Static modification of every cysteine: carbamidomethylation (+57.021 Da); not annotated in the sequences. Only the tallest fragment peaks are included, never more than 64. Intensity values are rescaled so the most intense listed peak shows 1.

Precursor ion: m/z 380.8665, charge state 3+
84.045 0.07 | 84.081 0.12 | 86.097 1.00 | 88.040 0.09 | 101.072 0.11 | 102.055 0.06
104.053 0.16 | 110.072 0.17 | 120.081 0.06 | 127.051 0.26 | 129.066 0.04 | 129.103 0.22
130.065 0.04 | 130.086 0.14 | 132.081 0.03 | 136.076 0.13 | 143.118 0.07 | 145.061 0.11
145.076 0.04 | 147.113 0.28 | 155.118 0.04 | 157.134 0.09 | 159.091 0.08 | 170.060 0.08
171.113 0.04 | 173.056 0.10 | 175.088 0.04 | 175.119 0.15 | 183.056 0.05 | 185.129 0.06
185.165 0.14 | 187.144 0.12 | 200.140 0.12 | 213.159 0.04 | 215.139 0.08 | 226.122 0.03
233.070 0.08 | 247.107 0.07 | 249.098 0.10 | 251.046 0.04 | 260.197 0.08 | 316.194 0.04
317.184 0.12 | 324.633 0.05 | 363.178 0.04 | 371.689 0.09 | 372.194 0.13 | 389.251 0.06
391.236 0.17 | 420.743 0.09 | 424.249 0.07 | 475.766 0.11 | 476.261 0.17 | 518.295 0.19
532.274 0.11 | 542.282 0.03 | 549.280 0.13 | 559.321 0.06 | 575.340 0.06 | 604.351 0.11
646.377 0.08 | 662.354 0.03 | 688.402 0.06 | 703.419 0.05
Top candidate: GDQHVGGVMIK
P(correct): 99%
Could also be: none found
Monoisotopic mass: 1139.5757 Da; Intensity explained: 48%; Cleavages seen: 8 of 10; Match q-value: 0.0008; Measured neutral mass: 1139.578 Da; Residues whose order the peaks leave open: G6-V8
Marked peaks:
immonium Q-NH3: 84.045
immonium K-NH3: 84.081
immonium L/I: 86.097
immonium D: 88.040
immonium Q: 101.072
immonium M: 104.053
immonium H: 110.072
y1-H2O: 129.103
y1-NH3: 130.086
a2: 145.061
y1: 147.113
b2: 173.056
y2: 260.197
y3: 391.236
y8++: 420.743
y9-NH3++: 476.261
y10++: 542.282
y6: 604.351
y7: 703.419

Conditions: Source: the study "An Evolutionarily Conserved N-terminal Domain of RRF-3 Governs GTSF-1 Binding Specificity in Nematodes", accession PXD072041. The study covers Caenorhabditis briggsae and Pristionchus pacificus. Sample details: material: whole animals (gravid adults); genotype: wild type; treatment: IgG control (rabbit IgG); time: adult; extract: immunoprecipitation. Protein digestion was performed with trypsin. Precursors were fragmented using HCD; instrument: Q Exactive Plus.